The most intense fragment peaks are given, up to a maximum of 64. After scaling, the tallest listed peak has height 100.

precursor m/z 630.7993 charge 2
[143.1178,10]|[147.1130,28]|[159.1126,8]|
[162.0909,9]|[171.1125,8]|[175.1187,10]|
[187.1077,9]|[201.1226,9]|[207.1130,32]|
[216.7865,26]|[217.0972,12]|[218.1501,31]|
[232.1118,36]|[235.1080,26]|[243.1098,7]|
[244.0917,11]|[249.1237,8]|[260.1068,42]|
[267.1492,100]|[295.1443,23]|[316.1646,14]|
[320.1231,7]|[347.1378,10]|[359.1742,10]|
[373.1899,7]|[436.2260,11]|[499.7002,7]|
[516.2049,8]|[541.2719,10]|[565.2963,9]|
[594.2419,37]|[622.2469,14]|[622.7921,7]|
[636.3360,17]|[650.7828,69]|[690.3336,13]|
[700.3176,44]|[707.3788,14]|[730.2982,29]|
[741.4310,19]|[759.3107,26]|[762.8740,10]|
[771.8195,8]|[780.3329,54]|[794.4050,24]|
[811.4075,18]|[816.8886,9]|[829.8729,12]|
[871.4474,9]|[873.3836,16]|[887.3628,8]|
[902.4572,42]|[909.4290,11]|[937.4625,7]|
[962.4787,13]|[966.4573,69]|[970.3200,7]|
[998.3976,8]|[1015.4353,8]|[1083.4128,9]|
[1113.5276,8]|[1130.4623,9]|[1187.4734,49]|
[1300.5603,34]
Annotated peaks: y1 +K at 147.1130, y5 at 565.2963, y6 +A at 636.3360, y7 +A at 707.3788, y8 +S at 794.4050, y9 +D at 909.4290, y10 +G at 966.4573, y11 +F at 1113.5276, b2 +FF at 295.1443, y10-CH4SO at 902.4572, a2 at 267.1492, internal FGD at 320.1231
Proposed sequence: FFGDSAASM[Oxidation]AIK
P(correct): 0.98
Alternatives: -
Calculated mass: 1259.5856 Da | Cleavages seen: 8 of 11 | Neutral mass: 1259.584 Da | Order not fixed by the main ion series: S8-I11
Likely also present: FSVC[Carbamidomethyl]VLGDQQHC[Carbamidomethyl]DEAK, 3+, precursor 631.61. Ions: y2 at 218.1501, b2 at 235.1080, y5 at 622.2469, y6 at 759.3107, y7 at 887.3628, y10 at 1187.4734, y11 at 1300.5603

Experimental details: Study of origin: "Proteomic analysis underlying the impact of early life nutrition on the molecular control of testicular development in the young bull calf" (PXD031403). The origin of the sample is Bos taurus. Sample details: material: testes parenchyma. The sample was digested using trypsin. Fragment spectra were generated by HCD and measured on Q Exactive.